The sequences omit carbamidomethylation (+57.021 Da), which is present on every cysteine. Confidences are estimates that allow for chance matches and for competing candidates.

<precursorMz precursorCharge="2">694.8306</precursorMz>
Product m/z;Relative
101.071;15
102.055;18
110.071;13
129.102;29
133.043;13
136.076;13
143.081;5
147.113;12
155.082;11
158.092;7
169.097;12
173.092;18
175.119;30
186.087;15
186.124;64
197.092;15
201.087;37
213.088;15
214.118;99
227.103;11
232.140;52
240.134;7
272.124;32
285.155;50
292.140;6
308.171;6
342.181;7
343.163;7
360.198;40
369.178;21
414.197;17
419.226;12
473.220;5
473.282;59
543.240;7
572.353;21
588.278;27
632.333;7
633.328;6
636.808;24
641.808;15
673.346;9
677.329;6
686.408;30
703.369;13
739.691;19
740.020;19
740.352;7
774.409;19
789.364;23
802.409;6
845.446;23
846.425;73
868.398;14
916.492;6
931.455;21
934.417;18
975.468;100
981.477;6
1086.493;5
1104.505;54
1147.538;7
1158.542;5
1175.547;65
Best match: VNAEECNVLQGR
ID confidence: 99%
Alternatives: none close
Modifications: only the fixed ones | Calculated monoisotopic mass: 1387.6514 Da | Error: -3.4 ppm | Intensity explained: 63% | Bonds covered: 9 of 11 | Protein match: Enoyl-CoA delta isomerase 2 (ECI2, O75521) | Protein positions: 363-374 | Organism: Homo sapiens | Observed mass: 1387.647 Da | Order not fixed by the main ion series: V1-N2, C6-N7
Peak identities: 101.071 = Q immonium, 102.055 = E immonium, 133.043 = C(cam) immonium, 158.092 = y1-NH3, 173.092 = internal-AE-CO, 175.119 = y1, 186.087 = internal-NA, 186.124 = a2, 197.092 = b2-NH3, 201.087 = internal-AE, 214.118 = b2, 232.140 = y2, 285.155 = b3, 360.198 = y3, 414.197 = b4, 473.282 = y4, 543.240 = b5, 572.353 = y5, 588.278 = y10²⁺, 846.425 = y7, 975.468 = y8, 1086.493 = y9-H2O, 1104.505 = y9, 1175.547 = y10

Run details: The sample under study is from Homo sapiens. The sample: run type: fraction series; strain: Hep3B; material: cells; health: hepatocellular carcinoma; method: Q Exactive, data-dependent LC-MS/MS; fraction: fraction 21. Fragmentation: HCD.